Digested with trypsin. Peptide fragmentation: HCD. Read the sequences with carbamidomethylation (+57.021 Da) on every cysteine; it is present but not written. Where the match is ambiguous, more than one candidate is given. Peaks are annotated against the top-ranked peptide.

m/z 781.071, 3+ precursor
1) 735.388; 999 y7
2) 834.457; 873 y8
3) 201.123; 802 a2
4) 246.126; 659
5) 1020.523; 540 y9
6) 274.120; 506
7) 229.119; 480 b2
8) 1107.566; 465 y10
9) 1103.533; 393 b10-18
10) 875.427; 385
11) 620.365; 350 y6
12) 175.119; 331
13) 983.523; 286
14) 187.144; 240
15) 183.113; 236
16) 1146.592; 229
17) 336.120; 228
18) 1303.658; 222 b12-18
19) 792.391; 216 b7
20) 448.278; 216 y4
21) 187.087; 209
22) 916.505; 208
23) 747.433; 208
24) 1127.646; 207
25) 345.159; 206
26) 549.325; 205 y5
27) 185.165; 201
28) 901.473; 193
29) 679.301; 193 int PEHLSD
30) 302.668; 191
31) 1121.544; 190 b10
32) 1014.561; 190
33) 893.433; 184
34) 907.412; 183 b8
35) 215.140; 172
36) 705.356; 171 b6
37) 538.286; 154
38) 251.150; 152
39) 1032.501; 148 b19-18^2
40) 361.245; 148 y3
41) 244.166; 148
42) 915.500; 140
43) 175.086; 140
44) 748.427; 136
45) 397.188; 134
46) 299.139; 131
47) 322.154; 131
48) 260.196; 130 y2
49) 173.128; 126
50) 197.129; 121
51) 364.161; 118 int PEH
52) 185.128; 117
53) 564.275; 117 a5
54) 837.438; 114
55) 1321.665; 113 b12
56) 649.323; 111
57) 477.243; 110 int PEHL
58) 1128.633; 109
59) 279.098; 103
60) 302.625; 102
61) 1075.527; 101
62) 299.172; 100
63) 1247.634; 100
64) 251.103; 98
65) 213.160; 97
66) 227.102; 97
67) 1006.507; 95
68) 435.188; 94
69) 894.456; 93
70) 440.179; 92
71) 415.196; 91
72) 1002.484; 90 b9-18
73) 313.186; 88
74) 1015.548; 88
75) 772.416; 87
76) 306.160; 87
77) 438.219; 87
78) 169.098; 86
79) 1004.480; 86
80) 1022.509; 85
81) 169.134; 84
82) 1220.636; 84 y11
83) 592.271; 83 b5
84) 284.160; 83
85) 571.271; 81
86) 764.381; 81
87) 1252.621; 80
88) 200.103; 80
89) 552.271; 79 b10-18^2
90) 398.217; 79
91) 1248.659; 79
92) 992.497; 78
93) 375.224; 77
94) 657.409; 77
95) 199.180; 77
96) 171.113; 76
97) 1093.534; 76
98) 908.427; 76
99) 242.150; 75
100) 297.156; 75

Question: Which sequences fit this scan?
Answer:
1) VEPEHLSDLTLSWVDATSTLK (confidence 99%)

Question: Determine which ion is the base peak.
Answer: The annotation at m/z 735.388 is y7, which stands for the last 7 residues (DATSTLK), charge 1+.